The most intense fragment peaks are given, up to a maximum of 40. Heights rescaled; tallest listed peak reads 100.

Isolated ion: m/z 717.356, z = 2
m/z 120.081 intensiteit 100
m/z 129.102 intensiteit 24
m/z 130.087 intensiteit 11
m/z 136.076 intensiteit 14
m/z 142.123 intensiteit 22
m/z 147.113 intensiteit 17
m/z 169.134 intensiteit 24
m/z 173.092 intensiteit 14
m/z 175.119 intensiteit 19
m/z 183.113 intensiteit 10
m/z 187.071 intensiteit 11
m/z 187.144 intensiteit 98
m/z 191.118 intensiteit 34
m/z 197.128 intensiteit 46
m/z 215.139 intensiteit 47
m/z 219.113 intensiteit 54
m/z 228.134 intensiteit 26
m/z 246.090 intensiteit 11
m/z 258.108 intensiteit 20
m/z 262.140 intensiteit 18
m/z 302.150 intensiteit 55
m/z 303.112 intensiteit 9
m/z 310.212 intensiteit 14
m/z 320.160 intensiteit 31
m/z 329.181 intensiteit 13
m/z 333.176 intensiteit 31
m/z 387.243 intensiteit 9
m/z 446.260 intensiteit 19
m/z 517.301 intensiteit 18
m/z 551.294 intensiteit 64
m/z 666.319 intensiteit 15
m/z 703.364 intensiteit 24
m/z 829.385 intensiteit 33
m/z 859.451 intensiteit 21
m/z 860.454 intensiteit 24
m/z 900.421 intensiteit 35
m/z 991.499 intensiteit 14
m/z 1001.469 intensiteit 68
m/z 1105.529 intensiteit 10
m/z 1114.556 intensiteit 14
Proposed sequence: FATITAYDASFAR
Estimated confidence: secure
Modifications: none | Theoretical neutral mass: 1432.6987 Da | Matched intensity: 49% | Bonds covered: 8 of 12 | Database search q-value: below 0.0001 | Source protein: 3-methyl-2-oxobutanoate hydroxymethyltransferase (panB, B4EUD3) | Precursor neutral mass: 1432.697 Da
Assigned peaks:
120.08	imm F
1001.47	y9
551.29	y5
302.15	b3-H2O
219.11	b2
900.42	y8
191.12	a2
829.39	y7
320.16	b3
175.12	y1
666.32	y6
173.09	AT internal
136.08	imm Y
1114.56	y10
187.07	DA internal
Likely co-fragmented peptide: ITLNMGVGEAIADK (2+), giving y1 147.11, b2 215.14, y2 262.14, y3 333.18, y4 446.26, y5 517.30, y7 703.36, y9 859.45

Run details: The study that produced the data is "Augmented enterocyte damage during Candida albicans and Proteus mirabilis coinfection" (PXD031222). Species listed for the study: Candida albicans and Proteus mirabilis HI4320. Sample conditions: strain: HI4320; medium: KBM cell culture medium; treatment: none (unconditioned medium); time: 5 h. Proteolysis was carried out with trypsin. Instrument | Q Exactive HF.